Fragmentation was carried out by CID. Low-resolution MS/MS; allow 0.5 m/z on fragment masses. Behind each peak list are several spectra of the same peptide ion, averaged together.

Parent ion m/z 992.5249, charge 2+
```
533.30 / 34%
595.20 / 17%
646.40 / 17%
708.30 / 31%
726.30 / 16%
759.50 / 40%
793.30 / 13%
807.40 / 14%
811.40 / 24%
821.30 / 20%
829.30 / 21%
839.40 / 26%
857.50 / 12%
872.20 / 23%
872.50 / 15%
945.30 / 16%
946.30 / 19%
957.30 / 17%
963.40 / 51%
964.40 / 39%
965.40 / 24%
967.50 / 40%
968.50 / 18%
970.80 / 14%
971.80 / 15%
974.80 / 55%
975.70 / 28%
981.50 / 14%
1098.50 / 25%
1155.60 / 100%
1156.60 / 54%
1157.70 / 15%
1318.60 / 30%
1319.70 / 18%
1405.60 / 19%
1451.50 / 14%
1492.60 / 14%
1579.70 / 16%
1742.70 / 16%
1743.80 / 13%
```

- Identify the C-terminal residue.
  K (lysine).

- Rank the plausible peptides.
  LQYSSSYGIPELLSWLK
Confidence: 99%
Next best: none

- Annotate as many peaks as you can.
  533.30	y4+
646.40	y5+
759.50	y6+
811.40	b7-H2O+
829.30	b7+
872.20	y15++
981.50	b9-H2O+
1098.50	y9+
1155.60	y10+
1156.60	y10+ M+1
1318.60	y11+
1319.70	y11+ M+1
1405.60	y12+
1451.50	b13+
1492.60	y13+
1579.70	y14+
1742.70	y15+
1743.80	y15+ M+1

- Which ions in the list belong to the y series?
  y4, y5, y6, y9, y10, y11, y12, y13, y14 and y15.

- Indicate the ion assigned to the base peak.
  m/z 1155.60 represents y10+, namely the last 10 residues (GIPELLSWLK), charge 1+.

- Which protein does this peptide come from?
  Kynurenine/alpha-aminoadipate aminotransferase, mitochondrial (Aadat, Q64602), residues 72 to 88.